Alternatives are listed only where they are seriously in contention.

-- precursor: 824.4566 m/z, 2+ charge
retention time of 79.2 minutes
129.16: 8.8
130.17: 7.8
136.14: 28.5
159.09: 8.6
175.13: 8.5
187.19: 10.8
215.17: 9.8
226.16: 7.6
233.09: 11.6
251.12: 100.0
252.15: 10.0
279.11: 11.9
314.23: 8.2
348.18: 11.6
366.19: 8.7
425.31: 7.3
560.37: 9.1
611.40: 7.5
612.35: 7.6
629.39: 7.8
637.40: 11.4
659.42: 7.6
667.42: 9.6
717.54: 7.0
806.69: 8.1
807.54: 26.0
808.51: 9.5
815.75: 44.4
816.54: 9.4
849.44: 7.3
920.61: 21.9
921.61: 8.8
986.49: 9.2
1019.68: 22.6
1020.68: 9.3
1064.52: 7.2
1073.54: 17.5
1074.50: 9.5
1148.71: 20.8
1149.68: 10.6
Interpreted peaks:
y1	175.13
y3	425.31
y5	637.40
y7	807.54
y8	920.61
y9	1019.68
y10	1148.71
b2	187.19
b6	629.39
b6-H2O	611.40
b6-NH3	612.35
a2	159.09
p-H2O++	815.75
Imm-Y	136.14
y7 isotope	808.51
y8 isotope	921.61
y9 isotope	1020.68
y10 isotope	1149.68
Matches:
  EGANKEVLGILVSYR	very strong, 99%
Precursor mass error: -0.3 ppm; Source protein: Beta-arrestin-2 (ARRB2, P32121); Organism: Homo sapiens; Measured neutral mass: 1646.899 Da

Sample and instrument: enzyme=trypsin. These are HCD spectra acquired on Orbitrap Fusion. Expect fragment mass errors of up to 0.5 m/z.